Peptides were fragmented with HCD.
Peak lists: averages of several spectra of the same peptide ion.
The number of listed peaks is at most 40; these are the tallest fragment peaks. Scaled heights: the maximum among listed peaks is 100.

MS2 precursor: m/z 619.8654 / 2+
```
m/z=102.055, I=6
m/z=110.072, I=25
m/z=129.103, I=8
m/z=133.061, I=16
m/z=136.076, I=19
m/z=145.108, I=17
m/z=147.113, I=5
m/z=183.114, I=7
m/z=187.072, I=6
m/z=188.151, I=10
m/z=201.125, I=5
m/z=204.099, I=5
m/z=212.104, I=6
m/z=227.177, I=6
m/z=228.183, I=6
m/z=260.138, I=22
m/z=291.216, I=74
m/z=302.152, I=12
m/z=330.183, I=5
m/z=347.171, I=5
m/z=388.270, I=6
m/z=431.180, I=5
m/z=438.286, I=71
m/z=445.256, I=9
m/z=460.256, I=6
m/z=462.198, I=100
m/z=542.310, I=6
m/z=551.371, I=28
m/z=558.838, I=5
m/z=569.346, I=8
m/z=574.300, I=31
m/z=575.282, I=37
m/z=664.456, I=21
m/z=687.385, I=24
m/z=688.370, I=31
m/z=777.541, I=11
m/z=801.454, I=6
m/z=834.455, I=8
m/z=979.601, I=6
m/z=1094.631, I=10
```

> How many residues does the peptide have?
8 residues in total.

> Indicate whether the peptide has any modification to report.
Yes, an iTRAQ 4-plex tag on the N-terminus and an iTRAQ 4-plex tag on K8.

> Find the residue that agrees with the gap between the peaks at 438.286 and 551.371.
gap=113.085; residue=leucine or isoleucine (L/I); residue mass=113.084

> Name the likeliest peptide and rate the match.
(itraq4)-DSDILIFK(itraq4)
Estimated confidence: 0.99
Alternative assignments: none

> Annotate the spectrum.
145.11 cleaved tag, 227.18 int. IL, 260.14 b1, 291.22 y1, 347.17 b2, 438.29 y2, 462.20 b3, 551.37 y3, 575.28 b4, 664.46 y4, 688.37 b5, 777.54 y5, 801.45 b6, 979.60 y7

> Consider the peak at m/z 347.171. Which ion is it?
The ion observed at m/z 347.171 is b2. It represents the first 2 residues (DS), charge 1+.

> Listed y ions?
y1, y2, y3, y4, y5 and y7.